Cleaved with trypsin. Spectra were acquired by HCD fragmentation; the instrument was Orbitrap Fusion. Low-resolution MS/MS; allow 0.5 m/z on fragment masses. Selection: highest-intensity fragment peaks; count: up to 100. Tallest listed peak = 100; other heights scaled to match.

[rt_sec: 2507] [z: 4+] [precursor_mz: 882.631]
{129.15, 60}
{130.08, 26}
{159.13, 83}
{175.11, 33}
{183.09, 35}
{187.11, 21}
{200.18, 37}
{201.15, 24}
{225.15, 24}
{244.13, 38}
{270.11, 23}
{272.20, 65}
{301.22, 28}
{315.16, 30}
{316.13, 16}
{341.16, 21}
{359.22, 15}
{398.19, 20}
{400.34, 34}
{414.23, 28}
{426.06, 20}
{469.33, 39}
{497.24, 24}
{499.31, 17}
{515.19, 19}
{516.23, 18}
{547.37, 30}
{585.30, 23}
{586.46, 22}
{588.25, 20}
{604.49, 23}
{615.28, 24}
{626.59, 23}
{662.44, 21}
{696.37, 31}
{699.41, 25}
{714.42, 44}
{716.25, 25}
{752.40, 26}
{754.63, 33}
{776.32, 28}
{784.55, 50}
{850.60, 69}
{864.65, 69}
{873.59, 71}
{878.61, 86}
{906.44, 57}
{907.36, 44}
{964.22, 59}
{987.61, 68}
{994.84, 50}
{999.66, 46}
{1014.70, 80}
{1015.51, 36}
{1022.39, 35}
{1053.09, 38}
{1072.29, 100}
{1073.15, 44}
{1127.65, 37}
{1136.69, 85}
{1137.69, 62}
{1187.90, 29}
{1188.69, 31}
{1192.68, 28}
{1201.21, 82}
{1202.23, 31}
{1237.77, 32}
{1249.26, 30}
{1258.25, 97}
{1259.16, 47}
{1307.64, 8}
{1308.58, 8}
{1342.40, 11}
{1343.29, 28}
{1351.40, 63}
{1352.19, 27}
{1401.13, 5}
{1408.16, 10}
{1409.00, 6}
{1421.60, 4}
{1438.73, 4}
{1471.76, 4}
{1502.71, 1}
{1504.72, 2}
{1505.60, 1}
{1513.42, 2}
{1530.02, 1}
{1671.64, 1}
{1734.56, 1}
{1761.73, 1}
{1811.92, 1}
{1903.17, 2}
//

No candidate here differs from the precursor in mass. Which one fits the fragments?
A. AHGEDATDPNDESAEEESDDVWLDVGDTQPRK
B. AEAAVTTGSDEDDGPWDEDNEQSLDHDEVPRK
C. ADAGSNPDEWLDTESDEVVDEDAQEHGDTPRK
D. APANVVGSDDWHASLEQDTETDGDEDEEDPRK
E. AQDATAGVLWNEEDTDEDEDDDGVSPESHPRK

Answer: E (AQDATAGVLWNEEDTDEDEDDDGVSPESHPRK). Totals of matched b and y ions: 10 for A, 9 for B, 9 for C, 9 for D and 23 for E.

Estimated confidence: 0.99
Annotated peaks:
129.15	y1-H2O
159.13	immonium W
200.18	b2
315.16	b3
400.34	y3
414.23	b9^2
426.06	y7^2
469.33	y8^2 or b5-H2O
547.37	y10^2
615.28	b7
662.44	y12^2
696.37	b8-H2O
714.42	b8
784.55	y14^2
850.60	y7
906.44	y16^2
964.22	y17^2
1014.70	y18^2 or y27^3
1072.29	y19^2
1127.65	b11
1136.69	y20^2
1201.21	y21^2
1237.77	b23-H2O^2
1258.25	y22^2
1351.40	y23^2
1421.60	y13-NH3
1438.73	y13
1811.92	y16